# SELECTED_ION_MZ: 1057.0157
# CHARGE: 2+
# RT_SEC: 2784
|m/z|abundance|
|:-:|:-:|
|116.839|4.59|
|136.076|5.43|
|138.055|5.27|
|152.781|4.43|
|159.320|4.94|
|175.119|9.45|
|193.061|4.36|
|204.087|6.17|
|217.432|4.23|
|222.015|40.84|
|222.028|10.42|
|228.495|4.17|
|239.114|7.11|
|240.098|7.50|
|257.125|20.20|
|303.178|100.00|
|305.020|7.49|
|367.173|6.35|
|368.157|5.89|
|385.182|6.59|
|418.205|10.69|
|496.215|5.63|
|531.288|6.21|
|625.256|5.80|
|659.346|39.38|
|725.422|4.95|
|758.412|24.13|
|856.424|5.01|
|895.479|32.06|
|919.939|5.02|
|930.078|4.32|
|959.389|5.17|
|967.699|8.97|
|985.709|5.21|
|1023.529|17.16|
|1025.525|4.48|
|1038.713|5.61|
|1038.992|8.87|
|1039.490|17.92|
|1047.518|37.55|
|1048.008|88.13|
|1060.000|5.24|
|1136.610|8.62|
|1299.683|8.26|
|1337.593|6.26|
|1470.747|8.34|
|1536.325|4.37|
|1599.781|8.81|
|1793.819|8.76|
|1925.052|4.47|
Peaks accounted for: 175.119 -> y1 +R, 303.178 -> y2 +Q, 418.205 -> y3 +D, 531.288 -> y4 +L, 659.346 -> y5 +Q, 758.412 -> y6 +V, 895.479 -> y7 +H, 1023.529 -> y8 +Q, 1136.610 -> y9 +L, 1299.683 -> y10 +Y, 1470.747 -> y12 +GN, 1599.781 -> y13 +E, 257.125 -> b2 +QQ, 385.182 -> b3 +Q, 919.939 -> y15-NH3++, 239.114 -> b2-H2O, 240.098 -> b2-NH3, 367.173 -> b3-H2O, 368.157 -> b3-NH3, 496.215 -> b4-NH3, 625.256 -> b5-NH3, 959.389 -> b8-NH3, 1337.593 -> b11-NH3, 1047.518 -> precursor-H2O++, 1048.008 -> precursor-NH3++, 136.076 -> imm Y
Top candidate: QQQQEGNYLQHVQLDQR at M+1 (90%)
Modifications: none; Calculated mass: 2111.0144 Da; Protein: RanBP-type and C3HC4-type zinc finger-containing protein 1 (RBCK1, Q9BYM8); Protein's organism: Homo sapiens

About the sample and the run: The sample was sourced from Homo sapiens. Recorded for this sample: material: kidney tissue; method: LC-MS/MS, Q Exactive HF. The proteins had been digested by trypsin. The fragments were produced by HCD.